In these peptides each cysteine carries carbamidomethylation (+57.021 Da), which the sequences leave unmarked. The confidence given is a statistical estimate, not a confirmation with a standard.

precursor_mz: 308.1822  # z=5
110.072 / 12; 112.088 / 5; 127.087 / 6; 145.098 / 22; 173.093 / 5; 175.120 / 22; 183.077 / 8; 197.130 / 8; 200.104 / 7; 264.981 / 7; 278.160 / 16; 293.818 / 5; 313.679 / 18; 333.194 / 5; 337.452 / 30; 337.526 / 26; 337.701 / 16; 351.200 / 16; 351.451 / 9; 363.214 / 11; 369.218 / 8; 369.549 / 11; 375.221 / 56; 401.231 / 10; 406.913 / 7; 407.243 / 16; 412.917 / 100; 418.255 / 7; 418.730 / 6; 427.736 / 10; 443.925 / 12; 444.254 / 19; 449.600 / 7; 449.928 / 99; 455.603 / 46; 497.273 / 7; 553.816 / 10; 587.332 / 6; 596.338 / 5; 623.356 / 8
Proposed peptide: TAQLLREVAHSRR
Est. probability: 99%
Competing matches: n/a
Molecular formula: C64H113N25O19
Monoisotopic mass: 1535.8645 Da
Error: +6.6 ppm
Intensity explained: 56%
Bond coverage: 10 of 12
Source protein: E3 ubiquitin-protein ligase CBL-C (CBLC, Q9ULV8)
Taxon: Homo sapiens
Residues whose order the peaks leave open: T1-A2, S11-R12
Labelled peaks: 110.072 imm. H, 112.088 imm. R-NH3, 145.098 a2, 173.093 b2, 175.120 y1, 200.104 int. AQ, 278.160 y4++, 313.679 y5++, 337.526 y8+++, 363.214 y6++, 375.221 y9+++, 401.231 y3-NH3, 412.917 y10+++, 418.255 y3, 418.730 y7-H2O++, 427.736 y7++, 455.603 y11+++, 497.273 y8-NH3++, 553.816 y9-NH3++

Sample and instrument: In terms of species, the sample is from Homo sapiens. Proteins were subjected to digestion with trypsin. Ion dissociation was performed by HCD.